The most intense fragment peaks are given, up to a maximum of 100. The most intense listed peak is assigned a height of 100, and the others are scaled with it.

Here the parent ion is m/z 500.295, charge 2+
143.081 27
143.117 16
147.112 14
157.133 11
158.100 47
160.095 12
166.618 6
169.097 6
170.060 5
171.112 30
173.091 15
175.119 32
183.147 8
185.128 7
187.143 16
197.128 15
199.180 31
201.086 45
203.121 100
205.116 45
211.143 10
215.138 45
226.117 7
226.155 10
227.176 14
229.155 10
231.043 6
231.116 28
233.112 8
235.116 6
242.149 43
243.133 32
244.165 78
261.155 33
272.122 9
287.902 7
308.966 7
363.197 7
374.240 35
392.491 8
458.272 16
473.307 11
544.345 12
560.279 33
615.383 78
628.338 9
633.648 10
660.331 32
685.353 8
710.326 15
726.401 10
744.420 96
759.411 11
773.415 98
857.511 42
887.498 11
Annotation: 147.112 = y1; 261.155 = y2; 374.240 = y3; 473.307 = y4; 544.345 = y5; 615.383 = y6; 744.420 = y7; 857.511 = y8; 143.081 = b2; 242.149 = internal-AAV; 272.122 = internal-EAA
Putative peptide: AALEAAVLNK 0.99
Chemical formula: C44H78N12O14; Intensity explained: 29%; Termini: one end was not made by the enzyme

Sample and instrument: Sampled organism(s): Homo sapiens. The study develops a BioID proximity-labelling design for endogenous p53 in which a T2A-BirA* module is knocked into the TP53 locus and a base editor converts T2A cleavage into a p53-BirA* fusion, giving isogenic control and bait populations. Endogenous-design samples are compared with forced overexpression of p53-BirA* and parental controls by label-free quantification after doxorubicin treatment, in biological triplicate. Recorded for this sample: strain: HCT116; material: cells; treatment: doxorubicin and biotin; dose: doxorubicin 1 µM; biotin 50 µM; time: 24 h; medium: McCoy's 5A with dialyzed FBS; extract: streptavidin enrichment of biotinylated proteins. Proteins were digested with trypsin. What were the spectra measured on? Q Exactive. Fragment peaks have been charge-reduced to 1+ wherever their charge could be determined.